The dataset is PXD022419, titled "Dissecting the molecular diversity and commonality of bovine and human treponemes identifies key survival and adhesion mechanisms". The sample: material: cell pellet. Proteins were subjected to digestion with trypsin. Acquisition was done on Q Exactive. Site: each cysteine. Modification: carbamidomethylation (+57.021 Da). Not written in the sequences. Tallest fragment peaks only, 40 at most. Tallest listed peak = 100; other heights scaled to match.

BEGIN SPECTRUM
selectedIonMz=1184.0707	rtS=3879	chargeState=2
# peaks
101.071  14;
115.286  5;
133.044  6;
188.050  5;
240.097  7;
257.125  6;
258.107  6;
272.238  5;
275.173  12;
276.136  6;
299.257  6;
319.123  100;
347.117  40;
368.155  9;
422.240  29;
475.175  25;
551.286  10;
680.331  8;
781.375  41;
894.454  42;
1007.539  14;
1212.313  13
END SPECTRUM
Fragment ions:
m/z 101.071: imm. Q
m/z 133.044: a1
m/z 240.097: EQ-H2O internal
m/z 257.125: QQ internal
m/z 258.107: EQ internal
m/z 275.173: y2
m/z 276.136: FQ internal
m/z 319.123: a2
m/z 347.117: b2
m/z 422.240: y3
m/z 475.175: b3
m/z 551.286: y4
m/z 680.331: y5
m/z 781.375: y6
m/z 894.454: y7
m/z 1007.539: y8
Peptide: CWQSLTAEQQQILTEEFQK
Chance of being right: 99%
Modifications: only the fixed ones | Elemental formula: C103H159N27O35S | Theoretical neutral mass: 2366.1213 Da | Mass error: +2.4 ppm | Intensity explained: 89% | Bonds covered: 9 of 18